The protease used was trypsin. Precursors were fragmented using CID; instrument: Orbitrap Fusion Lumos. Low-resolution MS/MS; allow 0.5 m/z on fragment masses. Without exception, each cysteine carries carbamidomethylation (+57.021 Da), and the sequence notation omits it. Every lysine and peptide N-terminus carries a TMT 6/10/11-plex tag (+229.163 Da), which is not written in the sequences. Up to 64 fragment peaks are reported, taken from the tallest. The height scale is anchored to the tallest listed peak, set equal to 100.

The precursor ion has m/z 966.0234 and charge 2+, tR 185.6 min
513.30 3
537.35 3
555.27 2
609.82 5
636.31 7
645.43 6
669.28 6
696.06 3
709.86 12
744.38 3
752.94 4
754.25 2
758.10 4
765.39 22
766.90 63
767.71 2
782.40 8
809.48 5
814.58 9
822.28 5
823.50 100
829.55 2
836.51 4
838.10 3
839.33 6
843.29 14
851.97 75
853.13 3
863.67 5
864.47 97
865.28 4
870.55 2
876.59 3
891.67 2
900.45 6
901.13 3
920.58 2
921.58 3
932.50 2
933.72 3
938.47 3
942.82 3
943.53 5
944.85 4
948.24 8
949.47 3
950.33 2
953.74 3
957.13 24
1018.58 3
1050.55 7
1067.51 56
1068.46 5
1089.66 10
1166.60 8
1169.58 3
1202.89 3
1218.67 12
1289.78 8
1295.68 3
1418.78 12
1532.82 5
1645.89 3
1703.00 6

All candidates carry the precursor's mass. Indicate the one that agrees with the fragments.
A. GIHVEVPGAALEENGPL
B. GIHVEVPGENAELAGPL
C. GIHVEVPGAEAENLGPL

The answer is C.

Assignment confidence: 0.99
Peak annotations: 864.47 (b6); 851.97 (b15^2+); 1067.51 (y11); 957.13 (prec-H2O^2+); 765.39 (b5); 1418.78 (b12); 1218.67 (b10); 709.86 (b12^2+); 1089.66 (b9); 1166.60 (y12); 1289.78 (b11); 636.31 (b4); 1050.55 (y11-NH3); 1703.00 (b15); 1068.46 (y11 13C); 943.53 (b7-H2O); 1532.82 (b13); 865.28 (b6 13C); 836.51 (a6); 1295.68 (y13); 1645.89 (b14); 513.30 (y5); 1018.58 (b8); 933.72 (a7); 537.35 (b3)